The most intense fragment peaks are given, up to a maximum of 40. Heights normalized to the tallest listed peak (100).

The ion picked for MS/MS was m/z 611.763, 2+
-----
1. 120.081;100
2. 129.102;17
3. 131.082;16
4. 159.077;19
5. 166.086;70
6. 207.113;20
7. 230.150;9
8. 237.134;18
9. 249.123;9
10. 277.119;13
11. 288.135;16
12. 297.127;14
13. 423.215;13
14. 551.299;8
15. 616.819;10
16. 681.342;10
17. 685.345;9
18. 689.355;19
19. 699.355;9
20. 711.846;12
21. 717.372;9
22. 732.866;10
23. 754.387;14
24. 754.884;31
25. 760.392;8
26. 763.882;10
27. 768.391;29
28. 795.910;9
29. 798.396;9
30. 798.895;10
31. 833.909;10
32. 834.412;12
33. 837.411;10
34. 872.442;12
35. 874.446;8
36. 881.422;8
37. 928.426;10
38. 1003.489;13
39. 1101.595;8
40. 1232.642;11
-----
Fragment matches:
237.13: b2
423.22: b3
685.35: b5
928.43: b8
Putative peptide: VHWYVGEGM(+15.99)E
Posterior probability: 90%
Matched intensity: 8%
Bond coverage: 4 of 9

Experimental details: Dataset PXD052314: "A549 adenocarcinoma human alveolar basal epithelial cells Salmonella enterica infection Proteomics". Species listed for the study: Escherichia coli and Homo sapiens. A549 cells infected with Salmonella enterica; MAPP proteasome-peptide isolation, proteasome pull-down and whole-cell extract; trypsin digestion for shotgun; label-free LC-MS/MS on Orbitrap Exploris 480. Conditions of this sample: strain: A549; material: cells. Take into account that no protease digestion was applied to these peptides. Spectra from Orbitrap Exploris 480, fragmentation method HCD.